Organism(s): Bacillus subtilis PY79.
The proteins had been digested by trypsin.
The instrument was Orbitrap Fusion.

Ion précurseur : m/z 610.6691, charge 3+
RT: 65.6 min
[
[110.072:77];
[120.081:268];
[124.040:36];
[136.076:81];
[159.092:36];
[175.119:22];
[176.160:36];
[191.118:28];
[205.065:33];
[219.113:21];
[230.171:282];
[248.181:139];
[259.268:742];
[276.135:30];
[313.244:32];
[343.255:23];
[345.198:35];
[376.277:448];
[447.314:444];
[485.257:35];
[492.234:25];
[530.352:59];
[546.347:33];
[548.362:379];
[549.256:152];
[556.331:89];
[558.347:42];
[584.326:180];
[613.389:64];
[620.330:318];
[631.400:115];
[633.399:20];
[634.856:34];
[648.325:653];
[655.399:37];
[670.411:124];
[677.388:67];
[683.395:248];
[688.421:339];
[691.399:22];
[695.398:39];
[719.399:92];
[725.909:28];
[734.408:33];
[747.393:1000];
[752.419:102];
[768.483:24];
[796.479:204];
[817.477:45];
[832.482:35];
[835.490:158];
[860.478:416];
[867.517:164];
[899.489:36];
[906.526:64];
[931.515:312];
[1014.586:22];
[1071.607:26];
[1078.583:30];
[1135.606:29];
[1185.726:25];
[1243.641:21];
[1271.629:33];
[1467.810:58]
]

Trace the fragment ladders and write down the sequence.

The precursor at m/z 610.6691, charge 3+, has a neutral mass of 1828.985 Da.

Here is the y series, read from the C-terminus and starting from water plus a proton (19.018):
y1 376.277: +357.259 = K(+229.16)
y2 447.314: +71.037 = A
y3 548.362: +101.048 = T
y4 695.398: +147.036 = M(+15.99)
y5 752.419: +57.021 = G
y6 899.489: +147.070 = F
Step from the last y ion to MH+: 930.50 = a gap that this step does not resolve

b fragments, read from the N-terminus, starting with one proton (1.007):
b1 345.198: +344.191 = D with the terminal +229.16
b2 492.234: +147.036 = M(+15.99)
b3 549.256: +57.022 = G
b4 648.325: +99.069 = V
b5 747.393: +99.068 = V
b6 860.478: +113.085 = L/I
b7 931.515: +71.037 = A
b8 1078.583: +147.068 = F
b9 1135.606: +57.023 = G

With a calculated mass of 1828.983 Da, (+229.16)-DM(+15.99)GVVLAFGM(+15.99)TAK(+229.16) is the matched peptide. The ladders do not distinguish L from I.

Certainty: confident, 99%
Ion assignments:
imm. F	120.081
internal-AF-CO	191.118
internal-M(+15.99)G	205.065
internal-AF	219.113
intact tag	230.171
internal-AFG	276.135
b1	345.198
y1	376.277
y2	447.314
b3-CH4SO	485.257
b2	492.234
y3-H2O	530.352
y3	548.362
b3	549.256
b4-CH4SO	584.326
a4	620.330
y4-CH4SO	631.400
b4	648.325
y4-H2O	677.388
b5-CH4SO	683.395
y5-CH4SO	688.421
y4	695.398
a5	719.399
y5-H2O	734.408
b5	747.393
y5	752.419
b6-CH4SO	796.479
a6	832.482
y6-CH4SO	835.490
b6	860.478
b7-CH4SO	867.517
y6	899.489
y7-CH4SO	906.526
b7	931.515
b8-CH4SO	1014.586
b9-CH4SO	1071.607
b8	1078.583
b9	1135.606